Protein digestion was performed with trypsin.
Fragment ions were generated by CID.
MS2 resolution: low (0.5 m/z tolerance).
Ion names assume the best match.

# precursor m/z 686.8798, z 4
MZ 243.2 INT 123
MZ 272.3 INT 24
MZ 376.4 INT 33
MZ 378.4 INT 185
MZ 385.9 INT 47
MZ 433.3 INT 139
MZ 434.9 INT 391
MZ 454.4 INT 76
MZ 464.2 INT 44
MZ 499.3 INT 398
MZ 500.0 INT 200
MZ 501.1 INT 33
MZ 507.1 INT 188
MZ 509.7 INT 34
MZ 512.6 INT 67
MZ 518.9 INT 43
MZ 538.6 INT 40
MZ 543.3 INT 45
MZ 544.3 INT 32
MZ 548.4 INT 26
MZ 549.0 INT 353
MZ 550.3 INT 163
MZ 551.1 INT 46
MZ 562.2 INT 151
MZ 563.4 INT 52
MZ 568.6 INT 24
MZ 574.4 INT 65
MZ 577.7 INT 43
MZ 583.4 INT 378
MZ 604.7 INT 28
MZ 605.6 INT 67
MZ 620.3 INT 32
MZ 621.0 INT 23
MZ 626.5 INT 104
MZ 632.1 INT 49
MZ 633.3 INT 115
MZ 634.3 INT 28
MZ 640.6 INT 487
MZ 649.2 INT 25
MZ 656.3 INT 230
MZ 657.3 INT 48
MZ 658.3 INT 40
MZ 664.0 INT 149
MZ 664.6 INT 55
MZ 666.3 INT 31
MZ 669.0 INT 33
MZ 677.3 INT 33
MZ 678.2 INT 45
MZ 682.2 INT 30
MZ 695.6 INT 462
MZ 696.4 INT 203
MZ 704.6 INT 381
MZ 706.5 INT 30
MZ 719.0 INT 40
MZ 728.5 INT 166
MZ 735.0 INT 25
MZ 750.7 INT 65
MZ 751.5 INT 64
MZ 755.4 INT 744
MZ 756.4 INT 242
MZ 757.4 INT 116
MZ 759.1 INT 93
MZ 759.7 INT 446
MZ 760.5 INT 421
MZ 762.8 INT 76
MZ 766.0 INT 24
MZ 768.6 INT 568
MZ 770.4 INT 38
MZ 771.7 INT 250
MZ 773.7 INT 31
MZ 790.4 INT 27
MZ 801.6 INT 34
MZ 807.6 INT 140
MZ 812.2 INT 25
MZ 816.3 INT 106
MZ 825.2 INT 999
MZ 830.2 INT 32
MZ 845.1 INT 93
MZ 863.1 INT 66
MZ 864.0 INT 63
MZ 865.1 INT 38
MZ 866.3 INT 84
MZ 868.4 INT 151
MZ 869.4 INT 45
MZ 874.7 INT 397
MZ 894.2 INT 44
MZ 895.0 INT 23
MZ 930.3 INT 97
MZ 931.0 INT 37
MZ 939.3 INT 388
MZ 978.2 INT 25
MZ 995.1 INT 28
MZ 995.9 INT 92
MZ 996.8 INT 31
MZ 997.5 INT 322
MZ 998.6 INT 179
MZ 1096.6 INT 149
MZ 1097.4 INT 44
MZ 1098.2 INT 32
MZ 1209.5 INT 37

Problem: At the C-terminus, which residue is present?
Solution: K, lysine.

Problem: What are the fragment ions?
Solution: 378.4 [b(5)++], 433.3 [y(2)], 434.9 [b(6)++], 543.3 [b(3)], 550.3 [y(12)+++], 562.2 [y(3)], 563.4 [y(3) M+1], 583.4 [y(13)+++ or y(8)++], 626.5 [y(14)+++], 633.3 [y(4)], 634.3 [y(4) M+1], 656.3 [b(4)], 657.3 [b(4) M+1], 664.0 [y(15)+++], 704.6 [y(10)++ or b(16)+++], 728.5 [b(17)+++], 755.4 [b(5)], 756.4 [b(5) M+1], 768.6 [y(11)++], 770.4 [y(5)], 771.7 [b(18)+++ or y(18)-H2O+++], 825.2 [y(12)++], 868.4 [b(6)], 869.4 [b(6) M+1], 874.7 [y(13)++], 939.3 [y(14)++], 995.9 [y(15)++], 997.5 [b(7)], 998.6 [b(7) M+1], 1096.6 [b(8)], 1097.4 [b(8) M+1], 1209.5 [b(9)]

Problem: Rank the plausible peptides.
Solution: {"[+229.1629]-LAELVIEVLQQNEEHHAEGK[+229.1629]": "firm"}

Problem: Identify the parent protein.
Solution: Isoform 4 of Calcium-dependent secretion activator 1 (Cadps, Q80TJ1-4), residues 887 to 906.

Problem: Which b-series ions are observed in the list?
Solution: b3, b4, b5, b6, b7, b8, b9 and b17.

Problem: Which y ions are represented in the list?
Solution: y2, y3, y4, y5, y11, y12, y13, y14 and y15.